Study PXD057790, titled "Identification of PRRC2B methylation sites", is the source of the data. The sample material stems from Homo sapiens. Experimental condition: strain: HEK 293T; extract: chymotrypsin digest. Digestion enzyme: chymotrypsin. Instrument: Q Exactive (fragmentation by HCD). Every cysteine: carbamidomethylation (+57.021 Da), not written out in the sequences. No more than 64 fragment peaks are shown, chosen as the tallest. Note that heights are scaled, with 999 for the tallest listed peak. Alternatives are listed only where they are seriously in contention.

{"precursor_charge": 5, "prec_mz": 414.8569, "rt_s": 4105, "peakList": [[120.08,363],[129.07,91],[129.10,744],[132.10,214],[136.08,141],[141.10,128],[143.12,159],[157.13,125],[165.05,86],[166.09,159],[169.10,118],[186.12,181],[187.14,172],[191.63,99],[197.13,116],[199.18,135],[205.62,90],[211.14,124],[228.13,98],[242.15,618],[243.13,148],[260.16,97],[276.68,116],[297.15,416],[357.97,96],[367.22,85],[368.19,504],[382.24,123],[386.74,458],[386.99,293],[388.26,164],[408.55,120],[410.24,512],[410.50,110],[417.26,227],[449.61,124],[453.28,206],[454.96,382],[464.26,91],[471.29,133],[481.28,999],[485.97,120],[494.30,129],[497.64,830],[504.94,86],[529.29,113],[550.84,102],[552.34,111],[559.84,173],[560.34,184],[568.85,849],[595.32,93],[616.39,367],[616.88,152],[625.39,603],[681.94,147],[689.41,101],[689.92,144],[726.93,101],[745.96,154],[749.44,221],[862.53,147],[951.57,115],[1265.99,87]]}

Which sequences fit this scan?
{"IPAQAVGAIIGKKGQHIKQL": "very strong"}

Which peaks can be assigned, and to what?
b5 481.28
y10++ 568.85
y14+++ 497.64
y2-H2O 242.15
y11++ 625.39
b4 410.24
int. PAQA 368.19
int. PAQ 297.15
y12+++ 454.96
y11+++ 417.26
y1 132.10
a5 453.28
y10-NH3++ 560.34
int. GK 186.12
y3 388.26
y14++ 745.96
y11-NH3++ 616.88
y2-NH3 243.13
y12++ 681.94
int. PA-CO 141.10
b2 211.14
a4 382.24
int. PA 169.10
y8 951.57
int. AVG 228.13
y2 260.16
int. GA 129.07

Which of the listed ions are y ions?
y1, y2, y3, y8, y10, y11, y12 and y14.

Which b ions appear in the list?
b2, b4 and b5.

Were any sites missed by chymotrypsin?
No, none.

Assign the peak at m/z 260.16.
That peak, m/z 260.16, is y2: the last 2 residues (QL), charge 1+.